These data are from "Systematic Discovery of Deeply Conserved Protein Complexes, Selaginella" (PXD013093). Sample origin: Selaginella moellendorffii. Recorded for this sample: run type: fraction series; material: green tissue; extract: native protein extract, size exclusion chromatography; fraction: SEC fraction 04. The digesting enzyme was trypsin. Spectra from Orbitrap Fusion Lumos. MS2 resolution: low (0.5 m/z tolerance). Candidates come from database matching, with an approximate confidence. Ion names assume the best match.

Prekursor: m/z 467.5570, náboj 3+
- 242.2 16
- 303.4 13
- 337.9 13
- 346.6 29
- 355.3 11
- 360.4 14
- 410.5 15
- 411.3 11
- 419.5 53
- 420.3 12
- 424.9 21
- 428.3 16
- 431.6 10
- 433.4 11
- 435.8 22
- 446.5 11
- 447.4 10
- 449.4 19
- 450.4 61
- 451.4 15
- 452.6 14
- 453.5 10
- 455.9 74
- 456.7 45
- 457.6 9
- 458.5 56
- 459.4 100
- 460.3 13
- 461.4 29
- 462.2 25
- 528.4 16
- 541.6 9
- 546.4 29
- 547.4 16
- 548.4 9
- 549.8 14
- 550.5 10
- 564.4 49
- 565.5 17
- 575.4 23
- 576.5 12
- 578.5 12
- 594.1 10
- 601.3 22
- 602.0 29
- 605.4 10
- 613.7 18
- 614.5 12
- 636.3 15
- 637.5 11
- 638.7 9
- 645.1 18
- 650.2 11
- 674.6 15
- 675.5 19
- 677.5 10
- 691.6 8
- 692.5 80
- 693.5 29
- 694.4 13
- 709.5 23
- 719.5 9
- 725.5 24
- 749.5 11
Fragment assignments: 303.4 = y2 +QR, 450.4 = y3 +F, 564.4 = y4 +N, 692.5 = y5 +Q, 428.3 = y6²⁺ +Y, 459.4 = b4, 709.5 = b6 +SY, 355.3 = b6²⁺, 419.5 = b7²⁺ +Q, 433.4 = y3-NH3, 546.4 = b5 or y4-H2O, 451.4 = y3 iso1, 460.3 = b4 iso1, 565.5 = y4 iso1, 693.5 = y5 iso1
Rank 1: KNDTSYQNFQR 0.99
Formula: C59H89N19O21
Calculated monoisotopic mass: 1399.6480 Da
Error: +0.8 ppm
Intensity explained: 38%
Backbone bonds with an ion: 6 of 10
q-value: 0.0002
From protein: pyruvate decarboxylase (SELMODRAFT_157772, D8SRV3)
Protein positions: 347-357